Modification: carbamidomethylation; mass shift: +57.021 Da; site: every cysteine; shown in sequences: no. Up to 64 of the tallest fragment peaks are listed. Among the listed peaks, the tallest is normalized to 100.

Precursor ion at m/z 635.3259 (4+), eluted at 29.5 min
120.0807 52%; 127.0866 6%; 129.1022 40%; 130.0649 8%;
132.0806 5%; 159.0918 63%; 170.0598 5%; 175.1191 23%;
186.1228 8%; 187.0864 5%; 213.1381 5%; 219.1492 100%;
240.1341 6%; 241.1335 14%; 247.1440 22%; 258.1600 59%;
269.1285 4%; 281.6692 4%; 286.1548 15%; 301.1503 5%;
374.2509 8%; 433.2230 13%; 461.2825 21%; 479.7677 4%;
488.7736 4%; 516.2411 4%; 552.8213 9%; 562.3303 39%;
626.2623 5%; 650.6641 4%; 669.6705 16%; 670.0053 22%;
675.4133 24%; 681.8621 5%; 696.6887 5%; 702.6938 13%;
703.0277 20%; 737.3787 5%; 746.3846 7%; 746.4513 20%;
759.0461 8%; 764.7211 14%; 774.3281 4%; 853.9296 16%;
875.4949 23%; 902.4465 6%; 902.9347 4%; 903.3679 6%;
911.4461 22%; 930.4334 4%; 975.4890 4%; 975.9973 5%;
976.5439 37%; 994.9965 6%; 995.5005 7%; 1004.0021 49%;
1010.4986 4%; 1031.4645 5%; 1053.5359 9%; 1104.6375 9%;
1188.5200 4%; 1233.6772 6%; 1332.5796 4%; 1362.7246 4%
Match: FVWVGKDSQEEEKTEALTSAKR
How sure: 0.99
Mods: none; Molecular formula: C111H176N30O38; Calculated mass: 2537.2762 Da; Precursor mass error: -0.7 ppm; Share of listed intensity explained: 84%; Bond coverage: 18 of 21; Protein: Gelsolin (GSN, P06396); Precursor neutral mass: 2537.274 Da
Assignments: 120.0807 -> imm F | 159.0918 -> imm W | 175.1191 -> y1 | 186.1228 -> GK internal | 219.1492 -> a2 | 247.1440 -> b2 | 258.1600 -> VW-CO internal | 281.6692 -> y5 2+ | 286.1548 -> VW internal | 301.1503 -> GKD internal | 374.2509 -> y3 | 433.2230 -> b3 | 461.2825 -> y4 | 479.7677 -> y9-H2O 2+ | 488.7736 -> y9 2+ | 552.8213 -> y10 2+ | 562.3303 -> y5 | 650.6641 -> y17 3+ | 669.6705 -> y18 3+ | 670.0053 -> y18 3+ iso1 | 675.4133 -> y6 | 681.8621 -> y12 2+ | 702.6938 -> y19 3+ | 703.0277 -> y19 3+ iso1 | 737.3787 -> y13-H2O 2+ | 746.3846 -> y13 2+ | 746.4513 -> y7 | 764.7211 -> y20 3+ | 853.9296 -> y15 2+ | 875.4949 -> y8 | 902.4465 -> b8-NH3 | 902.9347 -> y16-NH3 2+ | 911.4461 -> y16 2+ | 975.4890 -> y17 2+ | 975.9973 -> y17 2+ iso1 | 976.5439 -> y9 | 994.9965 -> y18-H2O 2+ | 995.5005 -> y18-H2O 2+ iso1 | 1004.0021 -> y18 2+ | 1053.5359 -> y19 2+ | 1104.6375 -> y10 | 1233.6772 -> y11 | 1362.7246 -> y12

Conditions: Organism of origin: Homo sapiens. Conditions of this sample: clinical group: histologically normal; time: adult; material: natural killer cells; extract: basic reversed-phase peptide fractionation; method: basic reversed-phase fractionation, LTQ Orbitrap Elite; fraction: 16. Which fragmentation method? HCD.